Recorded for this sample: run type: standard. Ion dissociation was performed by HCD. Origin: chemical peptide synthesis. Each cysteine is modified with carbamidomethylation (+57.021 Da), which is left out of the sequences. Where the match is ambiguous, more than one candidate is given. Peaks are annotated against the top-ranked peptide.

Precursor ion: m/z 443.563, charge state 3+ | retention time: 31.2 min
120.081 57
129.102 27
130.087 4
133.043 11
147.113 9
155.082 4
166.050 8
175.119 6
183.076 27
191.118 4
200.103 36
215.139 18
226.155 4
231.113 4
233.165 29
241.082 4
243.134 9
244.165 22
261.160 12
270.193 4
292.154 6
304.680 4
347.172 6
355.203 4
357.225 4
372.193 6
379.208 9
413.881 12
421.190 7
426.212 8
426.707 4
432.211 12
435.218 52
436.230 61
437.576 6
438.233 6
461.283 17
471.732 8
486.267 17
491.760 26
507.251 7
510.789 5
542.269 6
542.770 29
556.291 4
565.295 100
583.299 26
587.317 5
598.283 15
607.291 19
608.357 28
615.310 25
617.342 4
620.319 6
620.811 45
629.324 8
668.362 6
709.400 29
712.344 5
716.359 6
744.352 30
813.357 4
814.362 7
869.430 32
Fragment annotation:
* 147.113 = y1
* 461.283 = y4
* 608.357 = y5
* 304.680 = y5²⁺
* 709.400 = y6
* 355.203 = y6²⁺
* 869.430 = y7
* 435.218 = y7²⁺
* 491.760 = y8²⁺
* 565.295 = y9²⁺
* 629.324 = y10²⁺
* 200.103 = b2
* 347.172 = b3
* 129.102 = y1-H2O
* 130.087 = y1-NH3
* 357.225 = y3-NH3
* 426.212 = y7-H2O²⁺
* 426.707 = y7-NH3²⁺
* 556.291 = y9-H2O²⁺
* 620.319 = y10-H2O²⁺
* 620.811 = y10-NH3²⁺
* 183.076 = b2-NH3
* 233.165 = int(FL-CO)
* 261.160 = int(FL)
* 421.190 = int(FLC)
* 120.081 = immonium F
* 133.043 = immonium C(cam)
Top hit: AQFLCTFSRAK (secure)
Modifications: only the fixed ones
Theoretical neutral mass: 1327.6707 Da